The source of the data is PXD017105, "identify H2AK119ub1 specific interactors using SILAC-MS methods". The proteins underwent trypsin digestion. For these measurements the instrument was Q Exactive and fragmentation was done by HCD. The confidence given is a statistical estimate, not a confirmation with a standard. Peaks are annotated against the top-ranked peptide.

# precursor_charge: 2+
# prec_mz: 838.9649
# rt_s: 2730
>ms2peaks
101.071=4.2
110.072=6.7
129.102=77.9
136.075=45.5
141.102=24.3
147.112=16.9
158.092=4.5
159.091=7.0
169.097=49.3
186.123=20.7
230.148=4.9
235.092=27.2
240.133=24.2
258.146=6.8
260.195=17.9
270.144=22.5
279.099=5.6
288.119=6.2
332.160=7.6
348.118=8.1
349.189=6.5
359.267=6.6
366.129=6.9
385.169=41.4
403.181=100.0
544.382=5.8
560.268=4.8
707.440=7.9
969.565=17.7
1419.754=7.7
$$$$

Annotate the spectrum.
y1 +K	147.112
y2 +L	260.195
y3 +V	359.267
y4 +K(+57.02)	544.382
y5 +Y	707.440
y7 +YV	969.565
b2 +KE	258.146
y1-H2O	129.102
b2-H2O	240.133
a2	230.148
imm(Y)	136.075

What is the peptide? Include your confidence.
KESYSIYVYK(+57.02)VLK
Probability correct: 90%

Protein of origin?
Histone H2B type 3-B (H2BC26, Q8N257), residues 35 to 47; the same sequence is also encoded elsewhere (other genes: 6).

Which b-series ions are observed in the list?
b2.